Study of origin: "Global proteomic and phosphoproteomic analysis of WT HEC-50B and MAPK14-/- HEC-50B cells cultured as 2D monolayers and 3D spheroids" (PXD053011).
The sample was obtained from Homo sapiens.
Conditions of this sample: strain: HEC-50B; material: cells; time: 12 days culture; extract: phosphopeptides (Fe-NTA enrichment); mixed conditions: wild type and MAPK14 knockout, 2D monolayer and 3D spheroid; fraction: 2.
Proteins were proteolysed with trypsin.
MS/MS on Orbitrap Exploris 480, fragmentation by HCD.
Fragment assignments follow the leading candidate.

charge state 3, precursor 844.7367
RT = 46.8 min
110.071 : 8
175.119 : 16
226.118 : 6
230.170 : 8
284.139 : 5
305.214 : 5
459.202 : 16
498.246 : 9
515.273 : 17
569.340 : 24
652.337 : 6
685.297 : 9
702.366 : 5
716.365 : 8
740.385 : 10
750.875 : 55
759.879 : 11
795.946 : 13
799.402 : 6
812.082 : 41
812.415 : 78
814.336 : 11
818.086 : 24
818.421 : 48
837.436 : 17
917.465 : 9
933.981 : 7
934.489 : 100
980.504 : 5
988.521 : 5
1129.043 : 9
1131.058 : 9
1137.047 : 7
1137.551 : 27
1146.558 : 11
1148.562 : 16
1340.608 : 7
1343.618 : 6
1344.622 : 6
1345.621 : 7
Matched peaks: 175.119 -> y1 +R | 515.273 -> y4 +PWG | 740.385 -> y6 +PQ | 837.436 -> y7 +P | 934.489 -> y8 +P | 459.202 -> b3 +(ac)-MER | 685.297 -> b5 +PE | 814.336 -> b6 +E | 652.337 -> b8 2+ +GK(tmtpro) | 716.365 -> b9 2+ +Q | 498.246 -> y4-NH3 | 917.465 -> y8-NH3 | 988.521 -> y15-H3PO4 2+ | 750.875 -> b10-H3PO4 2+ | 799.402 -> b11-H3PO4 2+ | 812.082 -> p-H3PO4 3+ | 226.118 -> PQ internal | 284.139 -> PW internal | 305.214 -> intact tag | 812.415 -> p-H3PO4 3+ iso1
ID: (ac)-MERPEEGK(tmtpro)QS(ph)PPPQPWGR
Probability: 0.99
Modified residues: acetylation on the N-terminus, a TMTpro tag on K8 and phosphorylation on S10; Chemical formula: C101[13C]7H168N29[15N]2O35PS; Calculated mass: 2531.1953 Da; Intensity explained: 62%; Backbone bonds with an ion: 10 of 17; Source protein: E3 ubiquitin-protein ligase CHFR (CHFR, Q96EP1); Location: 1-18; Measured neutral mass: 2531.188 Da